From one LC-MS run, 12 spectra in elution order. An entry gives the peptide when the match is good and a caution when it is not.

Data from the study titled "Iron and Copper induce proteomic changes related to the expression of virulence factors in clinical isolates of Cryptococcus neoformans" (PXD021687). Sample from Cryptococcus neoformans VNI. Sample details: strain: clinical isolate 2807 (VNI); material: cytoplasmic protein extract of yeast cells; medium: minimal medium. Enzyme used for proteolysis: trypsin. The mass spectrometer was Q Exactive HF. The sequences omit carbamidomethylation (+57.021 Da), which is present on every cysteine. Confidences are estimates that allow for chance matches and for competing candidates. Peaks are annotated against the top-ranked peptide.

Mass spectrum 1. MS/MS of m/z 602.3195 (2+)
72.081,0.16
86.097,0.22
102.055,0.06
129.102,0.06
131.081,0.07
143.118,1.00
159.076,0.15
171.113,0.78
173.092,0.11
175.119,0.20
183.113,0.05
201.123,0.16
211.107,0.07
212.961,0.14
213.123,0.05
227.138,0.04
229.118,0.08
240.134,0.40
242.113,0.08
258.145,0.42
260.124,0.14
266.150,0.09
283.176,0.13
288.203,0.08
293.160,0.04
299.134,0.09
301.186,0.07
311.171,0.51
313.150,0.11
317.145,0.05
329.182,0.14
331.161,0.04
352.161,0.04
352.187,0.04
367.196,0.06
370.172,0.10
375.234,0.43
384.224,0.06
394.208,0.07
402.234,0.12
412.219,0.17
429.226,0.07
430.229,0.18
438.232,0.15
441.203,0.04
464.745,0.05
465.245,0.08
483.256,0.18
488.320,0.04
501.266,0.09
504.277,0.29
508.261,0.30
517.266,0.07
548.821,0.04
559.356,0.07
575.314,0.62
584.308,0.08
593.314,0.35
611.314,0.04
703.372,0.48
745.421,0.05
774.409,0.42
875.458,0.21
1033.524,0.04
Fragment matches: 175.119 = y1 +R, 288.203 = y2 +L, 375.234 = y3 +S, 504.277 = y4 +E, 575.314 = y5 +A, 703.372 = y6 +Q, 352.187 = y6^2+, 774.409 = y7 +A, 875.458 = y8 +T, 438.232 = y8^2+, 1033.524 = y10 +SA, 517.266 = y10^2+, 171.113 = b2 +GL, 258.145 = b3 +S, 329.182 = b4 +A, 430.229 = b5 +T, 501.266 = b6 +A, 429.226 = y8-H2O^2+, 464.745 = y9-H2O^2+, 508.261 = y10-H2O^2+, 240.134 = b3-H2O, 311.171 = b4-H2O, 412.219 = b5-H2O, 483.256 = b6-H2O, 611.314 = b7-H2O, 143.118 = a2, 301.186 = a4, 402.234 = a5, 593.314 = prec-H2O^2+, 131.081 = int(SA-CO), 159.076 = int(SA), 173.092 = int(AT), 183.113 = int(LS-H2O), 201.123 = int(LS), 242.113 = int(SAT-H2O), 260.124 = int(SAT), 331.161 = int(SATA), 86.097 = immonium L/I, 102.055 = immonium E
Leading candidate: GLSATAQAESLR - 99%
Mods: none; Share of listed intensity explained: 83%; Backbone bonds with an ion: 10 of 11; Source protein: 40S ribosomal protein S3 (CNAG_00116, J9VD88); Protein positions: 97-108; Order not fixed by the main ion series: G1-L2

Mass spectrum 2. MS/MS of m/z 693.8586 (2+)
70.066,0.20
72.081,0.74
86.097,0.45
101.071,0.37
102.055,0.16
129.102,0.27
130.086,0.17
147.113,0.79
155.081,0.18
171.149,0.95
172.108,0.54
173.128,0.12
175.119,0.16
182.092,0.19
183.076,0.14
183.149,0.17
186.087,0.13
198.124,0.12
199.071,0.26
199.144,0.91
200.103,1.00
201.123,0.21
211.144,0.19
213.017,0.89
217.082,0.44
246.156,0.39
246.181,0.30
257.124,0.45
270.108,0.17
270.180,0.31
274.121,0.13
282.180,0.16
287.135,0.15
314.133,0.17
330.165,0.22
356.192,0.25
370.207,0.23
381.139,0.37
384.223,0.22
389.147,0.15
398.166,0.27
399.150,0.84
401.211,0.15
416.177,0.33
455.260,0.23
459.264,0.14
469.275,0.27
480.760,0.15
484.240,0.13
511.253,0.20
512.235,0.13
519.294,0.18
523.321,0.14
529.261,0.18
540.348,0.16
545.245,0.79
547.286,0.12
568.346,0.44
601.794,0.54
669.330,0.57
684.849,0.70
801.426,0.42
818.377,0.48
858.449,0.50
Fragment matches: 147.113 = y1 +K, 246.181 = y2 +V, 519.294 = y4 +CL, 801.426 = y7 +PGQ, 858.449 = y8 +G, 200.103 = b2 +QA, 287.135 = b3 +S, 416.177 = b4 +E, 529.261 = b5 +L, 129.102 = y1-H2O, 130.086 = y1-NH3, 182.092 = b2-H2O, 183.076 = b2-NH3, 270.108 = b3-NH3, 398.166 = b4-H2O, 399.150 = b4-NH3, 511.253 = b5-H2O, 512.235 = b5-NH3, 101.071 = a1, 172.108 = a2, 684.849 = prec-H2O^2+, 155.081 = int(GP), 186.087 = int(GQ), 199.071 = int(SE-H2O), 217.082 = int(SE), 274.121 = int(CL), 330.165 = int(SEL), 70.066 = immonium P, 72.081 = immonium V, 86.097 = immonium L/I, 102.055 = immonium E
Leading candidate: QASELGPGQCLVK - 99%
Mods: only the fixed ones; Share of listed intensity explained: 50%; Backbone bonds with an ion: 8 of 12; Source protein: alcohol dehydrogenase (CNAG_07745, J9VTL4); Protein positions: 96-108; Order not fixed by the main ion series: Q1-A2, P7-Q9, C10-L11

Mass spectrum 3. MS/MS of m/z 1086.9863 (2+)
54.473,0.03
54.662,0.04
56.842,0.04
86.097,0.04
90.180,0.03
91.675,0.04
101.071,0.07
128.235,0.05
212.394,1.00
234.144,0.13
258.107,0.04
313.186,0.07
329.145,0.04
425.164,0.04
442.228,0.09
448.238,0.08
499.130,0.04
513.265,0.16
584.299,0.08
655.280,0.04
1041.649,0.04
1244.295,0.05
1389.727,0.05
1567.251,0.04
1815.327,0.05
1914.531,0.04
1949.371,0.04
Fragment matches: 234.144 = y2 +SK, 448.238 = y4 +DV, 313.186 = b3 +ALQ, 442.228 = b4 +E, 513.265 = b5 +A, 584.299 = b6 +A, 329.145 = int(QEA), 86.097 = immonium L/I, 101.071 = immonium Q
Leading candidate: ALQEAAGFQQYEMEEDVSK - 90%
Mods: none; Share of listed intensity explained: 31%; Backbone bonds with an ion: 6 of 18; Source protein: ATP synthase subunit gamma (CNAG_02485, J9VRV1); Protein positions: 200-218; Order not fixed by the main ion series: A1-Q3, G7-E15, D16-V17, S18-K19

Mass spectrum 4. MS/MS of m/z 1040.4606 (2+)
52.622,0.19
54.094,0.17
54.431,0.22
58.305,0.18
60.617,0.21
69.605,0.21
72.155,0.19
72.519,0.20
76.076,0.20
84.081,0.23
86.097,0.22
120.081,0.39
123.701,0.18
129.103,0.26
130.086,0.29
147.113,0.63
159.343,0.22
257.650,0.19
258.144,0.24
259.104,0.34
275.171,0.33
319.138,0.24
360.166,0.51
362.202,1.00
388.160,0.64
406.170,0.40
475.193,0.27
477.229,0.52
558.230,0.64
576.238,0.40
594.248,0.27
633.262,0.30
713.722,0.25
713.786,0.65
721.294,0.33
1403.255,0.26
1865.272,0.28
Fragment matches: 147.113 = y1 +K, 275.171 = y2 +Q, 362.202 = y3 +S, 477.229 = y4 +D, 721.294 = y6 +DE, 319.138 = b4, 406.170 = b5 +S, 594.248 = b7 +ST, 129.103 = y1-H2O, 130.086 = y1-NH3, 258.144 = y2-NH3, 388.160 = b5-H2O, 475.193 = b6-H2O, 576.238 = b7-H2O, 633.262 = b8-H2O, 259.104 = int(GGGS), 84.081 = immonium K-NH3, 86.097 = immonium L/I, 120.081 = immonium F
Leading candidate: FGGGSSTGFGLIYDDEDSQK - 90%
Mods: none; Share of listed intensity explained: 60%; Backbone bonds with an ion: 8 of 19; Source protein: Small subunit ribosomal protein S24e (CNAG_01332, J9VKN9); Protein positions: 66-85; Order not fixed by the main ion series: F1-G4, S6-T7, G8-D14, D15-E16

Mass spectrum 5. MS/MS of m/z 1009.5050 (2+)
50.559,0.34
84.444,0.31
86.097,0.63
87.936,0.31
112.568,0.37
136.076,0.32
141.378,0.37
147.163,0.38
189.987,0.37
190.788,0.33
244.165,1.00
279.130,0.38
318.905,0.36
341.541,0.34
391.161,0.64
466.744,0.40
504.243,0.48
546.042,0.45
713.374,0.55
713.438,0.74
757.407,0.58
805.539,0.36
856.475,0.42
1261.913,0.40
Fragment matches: 244.165 = y2 +PK, 757.407 = y7, 856.475 = y8 +V, 391.161 = b3 +FEN, 504.243 = b4 +I, 86.097 = immonium L/I
Leading candidate: FENIDVSLDEVPLSTDPK - 90%
Mods: none; Share of listed intensity explained: 35%; Backbone bonds with an ion: 5 of 17; Source protein: Glutamate synthase [NADH] (CNAG_04862, J9VXJ9); Protein positions: 447-464; Order not fixed by the main ion series: F1-N3, D5-E10, P12-D16, P17-K18

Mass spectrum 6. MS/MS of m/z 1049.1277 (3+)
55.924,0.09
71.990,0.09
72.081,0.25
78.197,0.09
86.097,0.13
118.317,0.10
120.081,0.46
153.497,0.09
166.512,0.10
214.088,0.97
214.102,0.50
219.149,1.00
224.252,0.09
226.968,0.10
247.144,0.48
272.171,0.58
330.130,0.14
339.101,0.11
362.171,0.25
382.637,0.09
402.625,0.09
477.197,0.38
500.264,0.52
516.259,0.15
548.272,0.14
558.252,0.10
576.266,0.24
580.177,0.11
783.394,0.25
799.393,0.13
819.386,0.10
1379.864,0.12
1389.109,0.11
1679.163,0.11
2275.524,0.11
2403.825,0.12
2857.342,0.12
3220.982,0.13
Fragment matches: 272.171 = y2 +PR, 500.264 = y4 +PM, 783.394 = y6 +PW, 247.144 = b2 +FV, 362.171 = b3 +D, 477.197 = b4 +D, 576.266 = b5 +V, 558.252 = b5-H2O, 219.149 = a2, 548.272 = a5, 330.130 = int(VDD), 72.081 = immonium V, 86.097 = immonium L/I, 120.081 = immonium F
Leading candidate: FVDDVLM[Oxidation]NGEGM[Oxidation]KDIVECDYPWPMPR - 60%; or FVDDVLM[Oxidation]NGEGMKDIVECDYPWPM[Oxidation]PR - 15%; or FVDDVLMNGEGM[Oxidation]KDIVECDYPWPM[Oxidation]PR - 10%
The peaks do not settle the modification site.
Source protein: Glucose-methanol-choline oxidoreductase (CNAG_05258, J9VS38); Protein positions: 473-498

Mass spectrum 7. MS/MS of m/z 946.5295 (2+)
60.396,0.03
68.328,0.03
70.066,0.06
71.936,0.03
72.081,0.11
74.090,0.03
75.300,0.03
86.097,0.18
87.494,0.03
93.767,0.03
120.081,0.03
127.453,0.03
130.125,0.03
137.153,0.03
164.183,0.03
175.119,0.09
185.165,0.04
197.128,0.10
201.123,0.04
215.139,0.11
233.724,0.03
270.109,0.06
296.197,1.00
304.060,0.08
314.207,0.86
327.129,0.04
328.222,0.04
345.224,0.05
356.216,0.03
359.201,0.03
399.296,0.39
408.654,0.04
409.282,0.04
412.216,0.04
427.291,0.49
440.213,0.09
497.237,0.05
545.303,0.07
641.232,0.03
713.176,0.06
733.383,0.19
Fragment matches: 175.119 = y1 +R, 345.224 = y3 +AV, 545.303 = y5 +AE, 733.383 = y15^2+, 215.139 = b2 +IT, 314.207 = b3 +V, 427.291 = b4 +L, 197.128 = b2-H2O, 296.197 = b3-H2O, 409.282 = b4-H2O, 399.296 = a4, 201.123 = int(TV), 270.109 = int(PGD), 327.129 = int(PGDG), 440.213 = int(PGDGI), 497.237 = int(PGDGIG), 70.066 = immonium P, 72.081 = immonium V, 86.097 = immonium L/I
Leading candidate: ITVLPGDGIGPEVVAEAVR - 90%
Mods: none; Share of listed intensity explained: 84%; Backbone bonds with an ion: 6 of 18; Source protein: 3-isopropylmalate dehydrogenase (CNAG_00450, J9VE48); Protein positions: 8-26; Order not fixed by the main ion series: I1-T2, P5-V14, A15-E16, A17-V18

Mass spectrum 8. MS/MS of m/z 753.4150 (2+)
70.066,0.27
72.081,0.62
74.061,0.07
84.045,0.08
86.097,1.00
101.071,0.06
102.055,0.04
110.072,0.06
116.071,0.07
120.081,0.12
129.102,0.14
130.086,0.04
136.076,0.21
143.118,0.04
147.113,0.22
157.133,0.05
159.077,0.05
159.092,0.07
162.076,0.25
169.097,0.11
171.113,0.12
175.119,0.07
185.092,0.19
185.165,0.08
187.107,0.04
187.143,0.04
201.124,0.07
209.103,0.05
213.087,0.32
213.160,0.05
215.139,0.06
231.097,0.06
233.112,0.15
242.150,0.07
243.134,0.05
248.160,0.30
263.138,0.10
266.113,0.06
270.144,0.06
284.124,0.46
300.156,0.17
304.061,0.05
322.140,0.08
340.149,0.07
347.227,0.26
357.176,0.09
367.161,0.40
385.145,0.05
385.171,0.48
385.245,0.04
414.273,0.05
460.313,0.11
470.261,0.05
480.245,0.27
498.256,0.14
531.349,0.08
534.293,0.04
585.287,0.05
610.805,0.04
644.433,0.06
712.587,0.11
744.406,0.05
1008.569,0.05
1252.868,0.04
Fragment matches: 147.113 = y1 +K, 248.160 = y2 +T, 347.227 = y3 +V, 460.313 = y4 +I, 531.349 = y5 +A, 644.433 = y6 +L, 1008.569 = y9 +SNY, 213.087 = b2 +DP, 284.124 = b3 +A, 385.171 = b4 +T, 498.256 = b5 +L, 585.287 = b6 +S, 129.102 = y1-H2O, 130.086 = y1-NH3, 266.113 = b3-H2O, 367.161 = b4-H2O, 480.245 = b5-H2O, 185.092 = a2, 357.176 = a4, 470.261 = a5, 744.406 = prec-H2O^2+, 169.097 = int(PA), 185.165 = int(IV-CO), 187.143 = int(TL-CO), 201.124 = int(LS), 213.160 = int(IV), 215.139 = int(TL), 270.144 = int(PAT), 385.245 = int(AIVT), 70.066 = immonium P, 72.081 = immonium V, 74.061 = immonium T, 86.097 = immonium L/I, 136.076 = immonium Y
Leading candidate: DPATLSNYLAIVTK - 99%
Mods: none; Share of listed intensity explained: 74%; Backbone bonds with an ion: 11 of 13; Source protein: Leukotriene A-4 hydrolase/aminopeptidase (CNAG_02076, J9VNA2); Protein positions: 17-30; Order not fixed by the main ion series: D1-P2, N7-Y8

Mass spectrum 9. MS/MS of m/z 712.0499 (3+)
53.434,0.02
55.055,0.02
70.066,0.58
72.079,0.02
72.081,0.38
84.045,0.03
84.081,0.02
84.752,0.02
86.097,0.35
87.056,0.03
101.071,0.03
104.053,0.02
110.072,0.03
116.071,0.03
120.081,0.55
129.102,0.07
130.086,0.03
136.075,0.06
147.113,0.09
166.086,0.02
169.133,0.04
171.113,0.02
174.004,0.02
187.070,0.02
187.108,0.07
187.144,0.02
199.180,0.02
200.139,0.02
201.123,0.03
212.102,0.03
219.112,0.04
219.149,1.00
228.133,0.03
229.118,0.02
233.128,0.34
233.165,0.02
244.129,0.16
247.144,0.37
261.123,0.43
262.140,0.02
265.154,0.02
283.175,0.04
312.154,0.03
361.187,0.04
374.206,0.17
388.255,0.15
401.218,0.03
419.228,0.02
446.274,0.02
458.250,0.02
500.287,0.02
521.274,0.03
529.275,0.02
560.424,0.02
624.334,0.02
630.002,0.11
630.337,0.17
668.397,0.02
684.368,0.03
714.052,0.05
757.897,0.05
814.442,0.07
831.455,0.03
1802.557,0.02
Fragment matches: 147.113 = y1 +K, 388.255 = y4 +AGI, 831.455 = y8, 684.368 = y13^2+, 757.897 = y14^2+ +F, 814.442 = y15^2+ +L, 630.002 = y17^3+ +PY, 247.144 = b2 +FV, 129.102 = y1-H2O, 130.086 = y1-NH3, 219.149 = a2, 171.113 = int(GL), 187.070 = int(DA), 201.123 = int(SL), 233.128 = int(PY-CO), 261.123 = int(PY), 374.206 = int(PYL), 419.228 = int(LFTG), 521.274 = int(PYLF), 70.066 = immonium P, 72.081 = immonium V, 84.045 = immonium Q-NH3, 84.081 = immonium K-NH3, 86.097 = immonium L/I, 101.071 = immonium Q, 110.072 = immonium H, 120.081 = immonium F, 136.075 = immonium Y, 630.337 = y17^3+ 13C
Leading candidate: FVPYLFTGLQHSLQDAGIK - 90%
Mods: none; Share of listed intensity explained: 83%; Backbone bonds with an ion: 7 of 18; Source protein: Inosine-5'-monophosphate dehydrogenase (CNAG_00441, J9VET5); Protein positions: 485-503; Order not fixed by the main ion series: F1-V2, P3-Y4, T7-H11, S12-D15, A16-I18

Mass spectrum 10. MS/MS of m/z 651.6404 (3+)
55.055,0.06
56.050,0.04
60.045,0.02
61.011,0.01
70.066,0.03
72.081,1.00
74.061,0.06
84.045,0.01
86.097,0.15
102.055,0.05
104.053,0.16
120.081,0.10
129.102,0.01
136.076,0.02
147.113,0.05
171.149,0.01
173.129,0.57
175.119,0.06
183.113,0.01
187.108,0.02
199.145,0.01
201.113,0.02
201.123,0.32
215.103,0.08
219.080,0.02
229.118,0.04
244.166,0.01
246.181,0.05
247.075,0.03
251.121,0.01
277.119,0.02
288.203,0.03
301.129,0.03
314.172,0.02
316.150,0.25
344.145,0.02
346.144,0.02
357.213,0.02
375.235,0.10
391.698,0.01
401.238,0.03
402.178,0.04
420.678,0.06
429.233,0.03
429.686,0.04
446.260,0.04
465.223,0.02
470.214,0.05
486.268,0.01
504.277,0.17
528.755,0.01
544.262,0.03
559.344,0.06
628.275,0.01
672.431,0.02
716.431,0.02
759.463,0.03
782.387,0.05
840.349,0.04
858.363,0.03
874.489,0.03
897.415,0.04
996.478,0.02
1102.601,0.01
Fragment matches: 175.119 = y1 +R, 288.203 = y2 +L, 375.235 = y3 +S, 504.277 = y4 +E, 782.387 = y6 +MF, 391.698 = y6^2+, 897.415 = y7 +D, 996.478 = y8 +V, 301.129 = b2 +YH, 402.178 = b3 +T, 628.275 = b5 +PE, 858.363 = b7 +ET, 429.686 = b7^2+, 528.755 = b9^2+ +VV, 486.268 = y4-H2O, 840.349 = b7-H2O, 420.678 = b7-H2O^2+, 470.214 = b8-H2O^2+, 171.149 = int(VV-CO), 173.129 = int(TV-CO), 183.113 = int(TV-H2O), 187.108 = int(VD-CO), 199.145 = int(VV), 201.123 = int(TV), 215.103 = int(VD), 219.080 = int(DM-CO), 247.075 = int(DM), 277.119 = int(FE), 314.172 = int(VVD), 346.144 = int(VDM), 429.233 = int(ETVV), 60.045 = immonium S, 70.066 = immonium P, 72.081 = immonium V, 74.061 = immonium T, 84.045 = immonium E-H2O, 86.097 = immonium L/I, 102.055 = immonium E, 104.053 = immonium M, 120.081 = immonium F, 136.076 = immonium Y
Leading candidate: YHTPEETVVDMFESLR - 99%
Mods: none; Share of listed intensity explained: 80%; Backbone bonds with an ion: 11 of 15; Source protein: D-lactaldehyde dehydrogenase (CNAG_02182, J9VN11); Protein positions: 325-340; Order not fixed by the main ion series: Y1-H2, P4-E5, E6-T7, M11-F12

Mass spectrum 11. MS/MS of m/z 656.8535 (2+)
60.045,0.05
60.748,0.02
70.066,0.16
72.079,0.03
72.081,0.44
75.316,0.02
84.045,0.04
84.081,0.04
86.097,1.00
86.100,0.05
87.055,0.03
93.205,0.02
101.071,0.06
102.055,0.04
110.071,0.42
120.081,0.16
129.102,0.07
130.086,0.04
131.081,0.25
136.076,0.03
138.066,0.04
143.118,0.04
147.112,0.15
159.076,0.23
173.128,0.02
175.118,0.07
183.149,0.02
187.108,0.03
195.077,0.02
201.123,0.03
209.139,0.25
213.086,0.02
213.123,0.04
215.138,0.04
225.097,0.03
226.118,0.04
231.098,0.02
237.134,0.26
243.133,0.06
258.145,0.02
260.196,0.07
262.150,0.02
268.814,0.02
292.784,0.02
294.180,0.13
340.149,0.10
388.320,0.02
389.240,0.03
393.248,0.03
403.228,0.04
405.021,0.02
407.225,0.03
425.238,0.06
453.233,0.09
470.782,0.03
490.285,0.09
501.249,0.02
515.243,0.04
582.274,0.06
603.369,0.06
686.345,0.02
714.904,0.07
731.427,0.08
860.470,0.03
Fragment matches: 147.112 = y1 +K, 260.196 = y2 +L, 389.240 = y3 +E, 490.285 = y4 +T, 603.369 = y5 +L, 731.427 = y6 +Q, 860.470 = y7 +E, 340.149 = b3 +[Gln->pyro-Glu]-QDL, 453.233 = b4 +L, 582.274 = b5 +E, 129.102 = y1-H2O, 130.086 = y1-NH3, 84.045 = a1, 425.238 = a4, 84.081 = immonium K-NH3, 86.097 = immonium L/I, 101.071 = immonium Q, 102.055 = immonium E
Leading candidate: [Gln->pyro-Glu]-QDLLEQLTELK - 99%
Mods: cyclisation to pyroglutamate on the N-terminus; Share of listed intensity explained: 38%; Backbone bonds with an ion: 8 of 10; Source protein: Large subunit ribosomal protein L29 (CNAG_00771, J9VF13); Protein positions: 19-29; Order not fixed by the main ion series: Q1-L3

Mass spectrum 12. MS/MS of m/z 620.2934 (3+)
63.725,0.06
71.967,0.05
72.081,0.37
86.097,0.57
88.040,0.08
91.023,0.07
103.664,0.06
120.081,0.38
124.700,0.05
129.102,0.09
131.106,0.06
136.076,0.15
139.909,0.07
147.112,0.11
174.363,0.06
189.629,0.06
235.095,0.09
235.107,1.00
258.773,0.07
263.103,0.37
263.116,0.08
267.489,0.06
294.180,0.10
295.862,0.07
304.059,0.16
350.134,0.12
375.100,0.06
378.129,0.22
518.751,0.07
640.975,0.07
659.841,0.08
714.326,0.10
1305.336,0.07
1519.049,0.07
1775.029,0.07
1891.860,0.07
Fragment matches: 147.112 = y1 +K, 294.180 = y2 +F, 659.841 = y11^2+, 263.103 = b2 +DF, 378.129 = b3 +D, 129.102 = y1-H2O, 88.040 = a1, 235.107 = a2, 350.134 = a3, 72.081 = immonium V, 86.097 = immonium L/I, 120.081 = immonium F, 136.076 = immonium Y
Leading candidate: DFDYALVQHFAEEFK - 90%
Mods: none; Share of listed intensity explained: 68%; Backbone bonds with an ion: 5 of 14; Source protein: Heat shock 70kDa protein 4 (CNAG_06208, J9W2T4); Protein positions: 236-250; Order not fixed by the main ion series: D1-F2, A5-E13